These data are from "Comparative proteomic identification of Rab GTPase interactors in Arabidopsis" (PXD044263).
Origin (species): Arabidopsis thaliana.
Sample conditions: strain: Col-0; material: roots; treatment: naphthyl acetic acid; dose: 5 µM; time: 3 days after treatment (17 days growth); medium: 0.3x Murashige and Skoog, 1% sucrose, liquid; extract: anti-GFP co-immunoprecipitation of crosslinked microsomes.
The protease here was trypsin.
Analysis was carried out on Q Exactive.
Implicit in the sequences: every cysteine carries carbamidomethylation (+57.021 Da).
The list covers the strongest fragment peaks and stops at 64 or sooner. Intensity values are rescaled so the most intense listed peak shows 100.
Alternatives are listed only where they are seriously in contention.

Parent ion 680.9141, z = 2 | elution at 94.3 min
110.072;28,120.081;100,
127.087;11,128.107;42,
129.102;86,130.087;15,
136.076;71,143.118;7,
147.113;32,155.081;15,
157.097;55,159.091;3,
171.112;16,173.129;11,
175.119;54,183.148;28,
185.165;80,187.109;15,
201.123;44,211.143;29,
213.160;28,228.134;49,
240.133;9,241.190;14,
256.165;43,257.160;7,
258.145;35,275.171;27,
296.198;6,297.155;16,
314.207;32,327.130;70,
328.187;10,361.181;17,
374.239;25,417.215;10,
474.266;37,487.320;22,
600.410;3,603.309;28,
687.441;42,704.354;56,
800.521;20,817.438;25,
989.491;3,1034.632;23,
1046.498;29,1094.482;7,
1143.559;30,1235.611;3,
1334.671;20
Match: VGVASFISLLVQK, 99%
Theoretical neutral mass: 1359.8126 Da
Precursor error: +0.8 ppm
Intensity explained: 42%
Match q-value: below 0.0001
Measured neutral mass: 1359.814 Da
Interpreted peaks:
Imm-F: 120.081
a2: 129.102
b2: 157.097
internal GVA: 228.134
b3: 256.165
y6: 687.441
y2-NH3: 258.145
internal ISL: 314.207
y1: 147.113
y2: 275.171
y3: 374.239
y9: 1034.632
y4: 487.320
y7: 800.521
y1-NH3: 130.087
y2-H2O: 257.160
internal ISL-H2O: 296.198
y5: 600.410